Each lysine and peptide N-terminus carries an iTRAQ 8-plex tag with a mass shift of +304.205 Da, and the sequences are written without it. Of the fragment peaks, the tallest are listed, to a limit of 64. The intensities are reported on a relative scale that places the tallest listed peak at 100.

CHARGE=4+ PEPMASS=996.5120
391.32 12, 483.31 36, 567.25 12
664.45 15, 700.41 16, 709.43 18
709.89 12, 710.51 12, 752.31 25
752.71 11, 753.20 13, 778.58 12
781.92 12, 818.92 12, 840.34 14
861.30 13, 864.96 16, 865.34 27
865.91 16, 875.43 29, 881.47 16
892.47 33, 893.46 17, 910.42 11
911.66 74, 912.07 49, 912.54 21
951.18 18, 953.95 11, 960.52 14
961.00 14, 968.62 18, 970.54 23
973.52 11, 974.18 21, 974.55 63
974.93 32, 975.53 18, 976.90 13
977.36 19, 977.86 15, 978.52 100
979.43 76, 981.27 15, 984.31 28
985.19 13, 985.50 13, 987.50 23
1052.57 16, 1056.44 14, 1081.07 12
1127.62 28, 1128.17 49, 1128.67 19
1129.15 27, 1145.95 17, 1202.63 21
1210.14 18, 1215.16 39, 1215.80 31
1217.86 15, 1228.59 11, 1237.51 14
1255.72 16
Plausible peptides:
* M[+15.9949]VIPGGIDVNTYLQKPSQGMTAADDFFQGTR with an M+1 precursor 60%
* M[+15.9949]VIPGGIDVNTYLQ[+0.9840]KPSQGMTAADDFFQGTR 15%
* M[+15.9949]VIPGGIDVN[+0.9840]TYLQKPSQGMTAADDFFQGTR 15%
Protein: Dihydropyrimidinase-related protein 1 (CRMP1, Q14194)
Precursor neutral mass: 3982.019 Da (M+1 peak)
What each peak is (best match):
664.45  b3
865.34  y16²⁺
875.43  b6
911.66  b14²⁺
960.52  a7 or y23³⁺
970.54  b7-H2O
1056.44  y9
1081.07  y17²⁺
1127.62  y10 or b15²⁺
1202.63  b9
1228.59  y11

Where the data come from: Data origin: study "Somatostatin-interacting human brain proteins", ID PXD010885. The sample is from Homo sapiens. Sample details: material: brain frontal lobe extract; clinical group: non-dementia postmortem; extract: streptavidin affinity capture eluate with biotinylated somatostatin peptide baits; mixed baits: SST28, SST14, SST14Δ7–10 control. Proteolysis: trypsin. Fragmentation by CID; spectra measured on Orbitrap Fusion ETD. Fragment masses are of low resolution, good to about 0.5 m/z.